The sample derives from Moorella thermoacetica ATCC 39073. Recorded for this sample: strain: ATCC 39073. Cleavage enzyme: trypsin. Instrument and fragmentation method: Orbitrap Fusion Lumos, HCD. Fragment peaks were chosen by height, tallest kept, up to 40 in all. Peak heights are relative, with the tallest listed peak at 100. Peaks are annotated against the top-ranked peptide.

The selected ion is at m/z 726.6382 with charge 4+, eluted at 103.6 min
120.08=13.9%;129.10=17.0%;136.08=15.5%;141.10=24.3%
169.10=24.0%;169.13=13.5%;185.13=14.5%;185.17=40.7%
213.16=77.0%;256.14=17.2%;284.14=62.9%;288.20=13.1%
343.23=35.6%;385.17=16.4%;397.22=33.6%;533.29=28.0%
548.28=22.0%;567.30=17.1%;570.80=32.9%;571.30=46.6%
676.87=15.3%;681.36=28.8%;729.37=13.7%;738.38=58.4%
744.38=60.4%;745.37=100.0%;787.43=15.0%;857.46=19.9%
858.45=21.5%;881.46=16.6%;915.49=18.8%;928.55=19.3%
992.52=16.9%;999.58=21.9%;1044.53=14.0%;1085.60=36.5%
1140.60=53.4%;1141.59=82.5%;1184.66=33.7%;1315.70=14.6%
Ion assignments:
y3 +PVK 343.23
y8 928.55
y9 +A 999.58
y11 +GQ 1184.66
y12 +M 1315.70
b2 +PA 169.10
b4 +TD 385.17
b11^2+ 567.30
b13^2+ +VE 681.36
b14^2+ +N 738.38
y1-18 129.10
b14-18^2+ 729.37
a2 141.10
Best hit: PATDVPRPGEIVENIMGQAENTLKPVK
P(correct): 90%
Modifications: none
Formula: C126H211N35O41S
Precursor error: +0.5 ppm
Bond coverage: 10 of 26
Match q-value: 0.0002
Taxon: Moorella thermoacetica
Precursor neutral mass: 2902.524 Da